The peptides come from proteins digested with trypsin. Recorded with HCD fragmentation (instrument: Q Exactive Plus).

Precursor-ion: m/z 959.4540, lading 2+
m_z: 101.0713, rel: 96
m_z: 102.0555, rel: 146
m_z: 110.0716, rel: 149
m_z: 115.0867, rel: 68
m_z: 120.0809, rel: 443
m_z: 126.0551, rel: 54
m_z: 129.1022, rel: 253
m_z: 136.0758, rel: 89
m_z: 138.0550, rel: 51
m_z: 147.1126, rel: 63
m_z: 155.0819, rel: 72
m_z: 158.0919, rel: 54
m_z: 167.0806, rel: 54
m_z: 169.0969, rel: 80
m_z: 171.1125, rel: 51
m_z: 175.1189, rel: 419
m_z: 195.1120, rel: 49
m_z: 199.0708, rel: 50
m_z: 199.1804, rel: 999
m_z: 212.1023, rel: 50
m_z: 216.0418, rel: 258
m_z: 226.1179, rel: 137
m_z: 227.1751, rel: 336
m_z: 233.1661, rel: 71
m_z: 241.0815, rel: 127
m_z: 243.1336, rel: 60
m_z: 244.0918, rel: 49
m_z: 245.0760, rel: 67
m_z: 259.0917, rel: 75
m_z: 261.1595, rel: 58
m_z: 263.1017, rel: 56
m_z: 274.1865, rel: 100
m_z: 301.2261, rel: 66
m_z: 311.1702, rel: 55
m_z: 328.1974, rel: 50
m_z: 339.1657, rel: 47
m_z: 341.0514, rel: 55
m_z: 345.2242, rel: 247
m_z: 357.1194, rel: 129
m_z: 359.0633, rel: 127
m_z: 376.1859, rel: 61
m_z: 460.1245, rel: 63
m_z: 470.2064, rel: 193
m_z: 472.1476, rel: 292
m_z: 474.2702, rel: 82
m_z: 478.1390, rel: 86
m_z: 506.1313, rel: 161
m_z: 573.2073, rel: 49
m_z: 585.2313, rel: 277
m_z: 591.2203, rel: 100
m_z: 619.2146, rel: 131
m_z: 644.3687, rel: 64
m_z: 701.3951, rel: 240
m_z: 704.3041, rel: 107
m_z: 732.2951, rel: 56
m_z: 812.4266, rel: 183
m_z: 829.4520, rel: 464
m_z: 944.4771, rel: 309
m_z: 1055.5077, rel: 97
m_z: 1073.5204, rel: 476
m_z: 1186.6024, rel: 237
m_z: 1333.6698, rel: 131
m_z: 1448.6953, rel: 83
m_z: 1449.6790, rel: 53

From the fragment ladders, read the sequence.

The precursor is at m/z 959.4540, its charge is 2+, and its neutral mass is 1916.893 Da.

Series: y; read from: C-terminus; start: water plus a proton (19.018):
y1 175.1189: +156.1011 = R
y2 274.1865: +99.0676 = V
y3 345.2242: +71.0377 = A
y4 474.2702: +129.0460 = E
y6 644.3687: +170.0985 = possibly A + V, or G + L/I (order not shown)
y7 701.3951: +57.0264 = G
y8 829.4520: +128.0569 = Q
y9 944.4771: +115.0251 = D
y10 1073.5204: +129.0433 = E
y11 1186.6024: +113.0820 = L/I
y12 1333.6698: +147.0674 = F
y13 1448.6953: +115.0255 = D
The whole peptide (MH+) lies 469.21 above the last y ion, matching residues not identified by this step

b-ion series, N-terminus onward, starting at 1.007 (a proton):
b2 227.1751: +226.1678 = maybe L/I + L/I
b3 470.2064: +243.0313 = Y(+79.97)
b4 585.2313: +115.0249 = D
b5 732.2951: +147.0638 = F

From these steps alone: <226.1678>Y[+79.9663]DFLEDQG<170.0985>EAVR. Read L as L or I.

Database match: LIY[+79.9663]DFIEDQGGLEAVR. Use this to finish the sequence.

- LI: calculated 226.168, observed 226.1678
- GL: calculated 170.106, observed 170.0985
Its calculated mass is 1916.892 Da, and the precursor gives 1916.893.

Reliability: 99%
Annotation: 175.1189 = y1, 274.1865 = y2, 345.2242 = y3, 474.2702 = y4, 644.3687 = y6, 701.3951 = y7, 829.4520 = y8, 944.4771 = y9, 1073.5204 = y10, 1186.6024 = y11, 1333.6698 = y12, 1448.6953 = y13, 227.1751 = b2, 470.2064 = b3, 585.2313 = b4, 732.2951 = b5, 158.0919 = y1-NH3, 328.1974 = y3-NH3, 812.4266 = y8-NH3, 1055.5077 = y10-H2O, 199.1804 = a2, 704.3041 = a5, 171.1125 = GL internal, 233.1661 = FI-CO internal, 243.1336 = IE internal, 244.0918 = DQ internal, 245.0760 = ED internal, 261.1595 = FI internal, 263.1017 = DF internal, 357.1194 = IY[+79.9663] internal, 359.0633 = Y[+79.9663]D internal, 376.1859 = DFI internal, 472.1476 = IY[+79.9663]D internal, 506.1313 = Y[+79.9663]DF internal, 619.2146 = IY[+79.9663]DF internal, 101.0713 = imm Q, 102.0555 = imm E, 120.0809 = imm F, 136.0758 = imm Y, 216.0418 = imm Y(ph)